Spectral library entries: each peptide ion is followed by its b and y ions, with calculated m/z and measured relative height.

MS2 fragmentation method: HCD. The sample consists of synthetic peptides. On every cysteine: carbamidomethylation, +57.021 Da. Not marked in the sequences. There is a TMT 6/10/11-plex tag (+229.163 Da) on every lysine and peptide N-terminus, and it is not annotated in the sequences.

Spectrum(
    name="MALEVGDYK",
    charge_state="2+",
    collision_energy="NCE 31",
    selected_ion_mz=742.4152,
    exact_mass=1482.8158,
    mz=[361.211, 376.276, 432.248, 539.339, 545.332, 654.366, 674.374, 711.387, 773.443, 810.456, 830.464, 939.498, 945.491, 1052.583, 1108.555, 1123.620],
    intensity=[34, 19, 37, 100, 31, 8, 57, 50, 33, 38, 4, 24, 77, 21, 9, 33],
    label=["b1", "y1", "b2", "y2", "b3", "y3", "b4", "y4", "b5", "y5", "b6", "y6", "b7", "y7", "b8", "y8"]
)

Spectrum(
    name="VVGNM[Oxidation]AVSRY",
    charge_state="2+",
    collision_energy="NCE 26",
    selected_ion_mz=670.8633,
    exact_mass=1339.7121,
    mz=[329.239, 428.307, 580.326, 1012.488],
    intensity=[100, 67, 67, 67],
    label=["b1", "b2", "b9^2", "y9"]
)

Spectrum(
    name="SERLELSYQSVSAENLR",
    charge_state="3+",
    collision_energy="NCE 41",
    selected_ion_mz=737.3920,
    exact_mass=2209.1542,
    mz=[175.119, 288.203, 301.677, 402.246, 422.740, 446.245, 479.282, 522.798, 602.326, 604.330, 668.359, 689.358, 711.875, 761.409, 788.426, 804.915, 840.444, 875.458, 1003.517, 1366.696],
    intensity=[100, 27, 24, 46, 39, 11, 12, 29, 14, 24, 60, 77, 55, 17, 22, 20, 13, 48, 21, 14],
    label=["y1", "y2", "b3^2", "y3", "b5^2", "b2", "b6^2", "b7^2", "y5", "b8^2", "b9^2", "y6", "b10^2", "b11^2", "y7", "y14^2", "b13^2", "y8", "y9", "y12"]
)

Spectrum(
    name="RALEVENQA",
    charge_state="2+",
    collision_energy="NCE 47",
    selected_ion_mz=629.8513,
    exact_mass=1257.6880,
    mz=[218.114, 350.221, 386.271, 399.755, 457.308, 464.277, 521.298, 570.393, 699.435, 798.503, 927.546, 1041.589],
    intensity=[3, 100, 30, 15, 8, 25, 10, 11, 50, 7, 12, 9],
    label=["y2", "b4^2", "b1", "b5^2", "b2", "b6^2", "b7^2", "b3", "b4", "b5", "b6", "b7"]
)

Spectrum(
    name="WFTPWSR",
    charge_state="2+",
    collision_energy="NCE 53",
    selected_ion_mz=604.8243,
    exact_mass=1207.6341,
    mz=[175.119, 262.151, 416.250, 448.230, 545.283, 563.318, 664.366, 793.399],
    intensity=[89, 15, 100, 5, 18, 63, 19, 2],
    label=["y1", "y2", "b1", "y3", "y4", "b2", "b3", "y6"]
)

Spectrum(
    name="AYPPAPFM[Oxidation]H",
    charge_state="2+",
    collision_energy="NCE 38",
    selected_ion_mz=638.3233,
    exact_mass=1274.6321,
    mz=[156.077, 301.207, 303.112, 450.181, 464.271, 547.233, 561.323, 658.376, 729.413, 812.376, 973.534],
    intensity=[72, 36, 17, 3, 100, 12, 17, 2, 83, 3, 12],
    label=["y1", "b1", "y2", "y3", "b2", "y4", "b3", "b4", "b5", "y7", "b7"]
)

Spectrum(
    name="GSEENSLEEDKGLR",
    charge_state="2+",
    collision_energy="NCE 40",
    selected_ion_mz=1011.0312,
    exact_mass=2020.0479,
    mz=[175.119, 287.192, 345.224, 374.224, 503.266, 632.309, 695.380, 702.482, 746.352, 817.509, 833.384, 923.975, 946.552, 1075.510, 1188.679, 1204.553, 1275.711, 1319.580, 1389.754, 1518.796, 1846.943],
    intensity=[28, 14, 7, 13, 23, 16, 5, 100, 18, 16, 15, 3, 16, 16, 7, 7, 8, 26, 8, 6, 6],
    label=["y1", "b1", "y3", "b2", "b3", "b4", "y10^2", "y4", "b5", "y5", "b6", "b13^2", "y6", "b8", "y8", "b9", "y9", "b10", "y10", "y11", "b13"]
)

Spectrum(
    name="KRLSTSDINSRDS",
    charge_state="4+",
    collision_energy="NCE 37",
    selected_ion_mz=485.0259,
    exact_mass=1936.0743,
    mz=[106.050, 221.077, 248.515, 315.220, 348.903, 377.178, 377.913, 416.255, 453.950, 464.210, 491.965, 520.975, 522.850, 578.253, 623.880, 680.422, 691.337, 737.443, 806.364],
    intensity=[2, 2, 3, 2, 2, 4, 3, 100, 3, 17, 5, 2, 2, 37, 48, 2, 8, 1, 3],
    label=["y1", "y2", "b2^3", "b4^3", "b5^3", "y3", "b6^3", "b7^3", "b8^3", "y4", "b9^3", "b10^3", "b5^2", "y5", "b7^2", "b8^2", "y6", "b9^2", "y7"]
)

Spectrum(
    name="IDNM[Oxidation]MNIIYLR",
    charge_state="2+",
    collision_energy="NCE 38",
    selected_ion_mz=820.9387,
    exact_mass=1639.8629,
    mz=[175.119, 288.203, 343.254, 451.266, 458.281, 564.350, 572.324, 677.434, 719.360, 791.477, 850.400, 922.518, 964.443, 1077.527, 1183.596, 1190.611, 1298.623],
    intensity=[100, 15, 47, 16, 93, 13, 30, 8, 13, 11, 4, 18, 15, 9, 4, 5, 4],
    label=["y1", "y2", "b1", "y3", "b2", "y4", "b3", "y5", "b4", "y6", "b5", "y7", "b6", "b7", "y9", "b8", "y10"]
)

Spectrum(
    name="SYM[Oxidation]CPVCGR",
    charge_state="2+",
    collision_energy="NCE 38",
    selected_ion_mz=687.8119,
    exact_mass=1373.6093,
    mz=[175.119, 232.140, 317.202, 392.171, 480.266, 588.292, 627.301, 748.323, 787.332, 983.453],
    intensity=[100, 38, 94, 16, 43, 98, 33, 42, 36, 15],
    label=["y1", "y2", "b1", "y3", "b2", "y5", "b3", "y6", "b4", "b6"]
)

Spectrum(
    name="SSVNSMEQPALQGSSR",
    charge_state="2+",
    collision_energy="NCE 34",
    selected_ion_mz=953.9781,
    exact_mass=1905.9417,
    mz=[175.119, 317.202, 404.234, 406.204, 503.303, 534.263, 617.346, 647.347, 704.378, 815.437, 835.418, 943.496, 964.461, 1072.538, 1092.519, 1290.611, 1404.654],
    intensity=[33, 67, 67, 33, 67, 33, 50, 17, 33, 100, 33, 67, 67, 17, 83, 17, 17],
    label=["y1", "b1", "b2", "y4", "b3", "y5", "b4", "y6", "b5", "y8", "b6", "y9", "b7", "y10", "b8", "y12", "y13"]
)

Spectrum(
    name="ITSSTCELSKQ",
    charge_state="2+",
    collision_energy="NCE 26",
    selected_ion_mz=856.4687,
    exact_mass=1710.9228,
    mz=[343.254, 444.302, 504.334, 531.334, 591.366, 618.366, 704.450, 719.414, 783.434, 833.493, 879.444, 993.524, 1008.487, 1094.571, 1121.571, 1181.603, 1208.603, 1268.635, 1369.683],
    intensity=[38, 18, 12, 12, 23, 10, 18, 7, 100, 11, 8, 16, 22, 14, 20, 16, 13, 28, 79],
    label=["b1", "b2", "y2", "b3", "y3", "b4", "y4", "b5", "b10^2", "y5", "b6", "y6", "b7", "y7", "b8", "y8", "b9", "y9", "y10"]
)

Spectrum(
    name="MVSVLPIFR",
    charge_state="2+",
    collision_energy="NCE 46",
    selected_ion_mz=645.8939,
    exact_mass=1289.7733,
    mz=[175.119, 322.187, 361.211, 435.271, 460.279, 532.324, 547.311, 645.408, 646.380, 744.477, 759.464, 831.509, 856.516, 930.577],
    intensity=[75, 15, 57, 3, 35, 30, 100, 13, 91, 4, 44, 11, 1, 9],
    label=["y1", "y2", "b1", "y3", "b2", "y4", "b3", "y5", "b4", "y6", "b5", "y7", "b6", "y8"]
)